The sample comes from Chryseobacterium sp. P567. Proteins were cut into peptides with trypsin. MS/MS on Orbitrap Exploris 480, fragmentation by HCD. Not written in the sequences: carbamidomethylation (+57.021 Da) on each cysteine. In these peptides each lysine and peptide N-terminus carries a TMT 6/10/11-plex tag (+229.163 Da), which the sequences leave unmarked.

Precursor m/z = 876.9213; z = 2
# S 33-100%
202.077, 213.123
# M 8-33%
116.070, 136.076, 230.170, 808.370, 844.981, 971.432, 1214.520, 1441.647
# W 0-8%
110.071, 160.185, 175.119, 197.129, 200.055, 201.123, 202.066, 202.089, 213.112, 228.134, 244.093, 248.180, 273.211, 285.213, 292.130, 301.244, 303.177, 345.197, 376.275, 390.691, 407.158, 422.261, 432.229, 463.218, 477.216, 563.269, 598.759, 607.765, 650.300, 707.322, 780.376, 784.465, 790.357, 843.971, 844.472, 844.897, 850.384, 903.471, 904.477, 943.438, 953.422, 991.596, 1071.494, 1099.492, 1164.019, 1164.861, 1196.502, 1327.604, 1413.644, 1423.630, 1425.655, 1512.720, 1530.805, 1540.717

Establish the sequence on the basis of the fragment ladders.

Precursor m/z 876.9213 at 2+ works out to 1751.828 Da neutral mass.

In the b series, reading runs from the N-terminus and begins at a proton (1.007):
b1 345.197: +344.190 = D with the terminal +229.16
b2 432.229: +87.032 = S
b3 563.269: +131.040 = M
b4 650.300: +87.031 = S
b5 707.322: +57.022 = G
b6 808.370: +101.048 = T
b7 971.432: +163.062 = Y
b8 1099.492: +128.060 = Q
b9 1214.520: +115.028 = D
b10 1327.604: +113.084 = L/I
b11 1441.647: +114.043 = N
b12 1540.717: +99.070 = V
Between the last b ion and the whole peptide (MH+ - H2O): 194.11 = possibly P + P

What the steps support is DSMSGTYQDLNV[194.11 Da]; they leave the rest open. Each L may be isoleucine.

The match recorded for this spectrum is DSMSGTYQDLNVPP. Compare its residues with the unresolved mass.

PP weighs 194.106, for the gap of 194.11.
Calculated mass 1751.824 Da; observed 1751.828 Da.

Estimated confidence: almost certain, 99%
Assignments: 116.070 = y(1) | 136.076 = imm Y | 197.129 = int(VP) | 213.123 = y(2) | 228.134 = int(LN) | 230.170 = whole tag | 244.093 = int(QD) | 292.130 = int(YQ) | 345.197 = b(1) | 407.158 = int(YQD) | 432.229 = b(2) | 563.269 = b(3) | 650.300 = b(4) | 707.322 = b(5) | 780.376 = a(6) | 790.357 = b(6)-H2O | 808.370 = b(6) | 943.438 = a(7) | 953.422 = b(7)-H2O | 971.432 = b(7) | 1071.494 = a(8) | 1099.492 = b(8) | 1196.502 = b(9)-H2O | 1214.520 = b(9) | 1327.604 = b(10) | 1413.644 = a(11) | 1423.630 = b(11)-H2O | 1441.647 = b(11) | 1512.720 = a(12) | 1540.717 = b(12)